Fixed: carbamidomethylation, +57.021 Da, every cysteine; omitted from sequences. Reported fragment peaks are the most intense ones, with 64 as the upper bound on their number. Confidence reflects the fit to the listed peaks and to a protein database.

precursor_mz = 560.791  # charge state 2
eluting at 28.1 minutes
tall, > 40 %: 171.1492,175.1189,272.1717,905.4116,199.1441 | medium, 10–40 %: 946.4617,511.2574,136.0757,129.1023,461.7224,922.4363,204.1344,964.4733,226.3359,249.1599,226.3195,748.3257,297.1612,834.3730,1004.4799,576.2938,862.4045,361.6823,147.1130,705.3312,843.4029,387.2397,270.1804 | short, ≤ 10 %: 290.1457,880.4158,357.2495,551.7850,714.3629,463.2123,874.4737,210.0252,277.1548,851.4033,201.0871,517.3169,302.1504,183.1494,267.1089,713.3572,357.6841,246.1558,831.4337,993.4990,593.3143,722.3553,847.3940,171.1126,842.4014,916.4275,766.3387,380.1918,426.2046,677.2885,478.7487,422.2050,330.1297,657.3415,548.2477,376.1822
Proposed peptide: VVAEEFRDR
How sure: confident, 99%
Alternative assignments: none
Modifications: none; Molecular formula: C48H77N15O16; Cleavages seen: 7 of 8; Neutral mass: 1119.567 Da
Ion assignments: int VA (171.1126); a2 (171.1492); y1 (175.1189); b2 (199.1441); int AE (201.0871); b3 (270.1804); y2 (290.1457); y4(2+) (297.1612); int AEE (330.1297); y5(2+) (361.6823); y6(2+) (426.2046); y7(2+) (461.7224); y8(2+) (511.2574); int EFRD (548.2477); p-18(2+) (551.7850); y4-17 (576.2938); y4 (593.3143); y5-17 (705.3312); y5 (722.3553); b7 (831.4337); y6-17 (834.3730); y6 (851.4033); y7-17 (905.4116); y7 (922.4363); b8 (946.4617); y8-17 (1004.4799)
Further peaks fit a co-eluting peptide: YLEHLSGDGK [z=2] - y1 (147.1130); y2 (204.1344); b2 (277.1548); y4 (376.1822); y5 (463.2123); y7 (713.3572); y8 (842.4014)

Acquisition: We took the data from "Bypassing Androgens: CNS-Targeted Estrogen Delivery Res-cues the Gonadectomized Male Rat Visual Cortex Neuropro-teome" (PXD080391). Sampled organism(s): Rattus norvegicus. The sample: strain: Brown Norway; material: visual cortex. The digest was prepared with trypsin. Instrument | Orbitrap Exploris 480.